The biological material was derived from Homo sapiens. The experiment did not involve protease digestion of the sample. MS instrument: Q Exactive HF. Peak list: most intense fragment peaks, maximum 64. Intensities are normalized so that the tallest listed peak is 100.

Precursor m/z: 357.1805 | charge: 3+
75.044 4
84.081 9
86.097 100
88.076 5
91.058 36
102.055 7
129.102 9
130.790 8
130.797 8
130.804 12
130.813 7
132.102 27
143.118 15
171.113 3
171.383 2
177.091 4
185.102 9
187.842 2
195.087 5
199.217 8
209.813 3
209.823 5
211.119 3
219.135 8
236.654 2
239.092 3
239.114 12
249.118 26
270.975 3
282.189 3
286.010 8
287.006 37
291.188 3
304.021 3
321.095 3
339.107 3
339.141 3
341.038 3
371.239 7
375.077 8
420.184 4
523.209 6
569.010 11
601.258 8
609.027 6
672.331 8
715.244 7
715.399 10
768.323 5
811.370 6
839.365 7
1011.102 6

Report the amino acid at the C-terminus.
That is leucine or isoleucine (L/I).

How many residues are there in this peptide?
The peptide has 9 residues.

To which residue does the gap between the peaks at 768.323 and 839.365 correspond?
The gap is 71.042, which matches alanine (A), residue mass 71.037.

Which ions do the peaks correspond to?
ion	m/z
y1	132.102
b2	239.114
b6	768.323
b7	839.365
b7^2	420.184
a2	211.119
a7	811.370
Imm-L/I	86.097
Imm-E	102.055

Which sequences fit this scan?
THDEREAVI (prob. 0.98)

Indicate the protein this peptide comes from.
Phosphorylase b kinase regulatory subunit beta (PHKB, Q93100), residues 841 to 849.

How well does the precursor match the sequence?
By calculation the m/z is 357.1806, which means an error of -0.3 ppm.

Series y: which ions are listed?
y1.

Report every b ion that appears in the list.
b2, b6 and b7.